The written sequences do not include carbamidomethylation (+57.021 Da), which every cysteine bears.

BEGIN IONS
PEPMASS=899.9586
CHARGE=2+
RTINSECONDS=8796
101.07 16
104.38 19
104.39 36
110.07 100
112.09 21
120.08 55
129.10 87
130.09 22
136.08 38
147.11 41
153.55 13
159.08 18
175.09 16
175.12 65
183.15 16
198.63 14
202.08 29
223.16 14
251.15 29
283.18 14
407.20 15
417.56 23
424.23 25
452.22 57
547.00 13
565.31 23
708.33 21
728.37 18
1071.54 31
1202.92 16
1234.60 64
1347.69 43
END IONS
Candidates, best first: {"SNLHIYANIISPEGDR": "90%"}
Modifications: none
Elemental formula: C78H123N23O26
Calculated mass: 1797.9010 Da
Share of listed intensity explained: 55%
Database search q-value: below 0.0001
From protein: Large ribosomal subunit protein uL18 (rplR, Q7WRA7)
Residues: 31-46
Residues the ladder does not order: S1-N2, L3-H4, A7-D15
Peak identities:
ion	m/z
imm H	110.07
imm R-NH3	112.09
imm Y	136.08
y1+	175.12
b2+	202.08
LH-CO internal	223.16
LH internal	251.15
a4+	424.23
b4+	452.22
b5+	565.31
b6+	728.37
y10+	1071.54
y11+	1234.60
y12+	1347.69

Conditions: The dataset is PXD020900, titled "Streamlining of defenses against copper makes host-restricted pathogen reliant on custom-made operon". The sample is from Bordetella bronchiseptica. Experimental condition: material: cells; medium: Stainer-Scholte medium. The digesting enzyme was trypsin. Instrument = Q Exactive.